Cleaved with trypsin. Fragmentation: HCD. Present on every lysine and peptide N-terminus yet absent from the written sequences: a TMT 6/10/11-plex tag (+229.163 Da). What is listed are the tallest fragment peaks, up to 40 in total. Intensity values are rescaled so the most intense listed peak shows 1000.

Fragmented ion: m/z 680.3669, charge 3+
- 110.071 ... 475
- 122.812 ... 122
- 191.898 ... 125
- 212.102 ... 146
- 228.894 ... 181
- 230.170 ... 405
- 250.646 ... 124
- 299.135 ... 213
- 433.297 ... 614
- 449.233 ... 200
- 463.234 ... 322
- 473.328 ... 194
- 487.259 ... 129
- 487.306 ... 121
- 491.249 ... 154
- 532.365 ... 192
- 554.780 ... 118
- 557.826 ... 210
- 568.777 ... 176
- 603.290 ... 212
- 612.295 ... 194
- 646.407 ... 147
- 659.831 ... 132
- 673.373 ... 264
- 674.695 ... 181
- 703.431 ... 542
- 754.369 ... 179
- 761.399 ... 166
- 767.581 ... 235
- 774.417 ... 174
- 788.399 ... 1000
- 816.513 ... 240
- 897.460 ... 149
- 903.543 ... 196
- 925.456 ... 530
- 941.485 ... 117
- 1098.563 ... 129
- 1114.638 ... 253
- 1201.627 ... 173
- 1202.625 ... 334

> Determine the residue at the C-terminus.
The residue is lysine (K).

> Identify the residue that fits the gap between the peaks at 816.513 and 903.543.
Observed 87.030, residue mass 87.032, matched to serine (S).

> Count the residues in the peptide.
Peptide length = 16 residues.

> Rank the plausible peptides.
GTVADDHPNSLGNVGK
Certainty: very strong, 99%
Alternatives: n/a

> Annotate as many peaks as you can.
788.399 (b6), 433.297 (y2), 703.431 (y5), 925.456 (b7), 110.071 (imm H), 230.170 (cleaved tag), 463.234 (b7++), 673.373 (b5), 1114.638 (y9), 816.513 (y6), 299.135 (internal PNS), 603.290 (b10-H2O++), 557.826 (y9++), 903.543 (y7), 612.295 (b10++), 532.365 (y3), 674.695 (prec-NH3+++), 754.369 (b13++), 568.777 (b9++), 897.460 (a7), 646.407 (y4), 212.102 (internal PN), 659.831 (b11-H2O++), 487.306 (b3)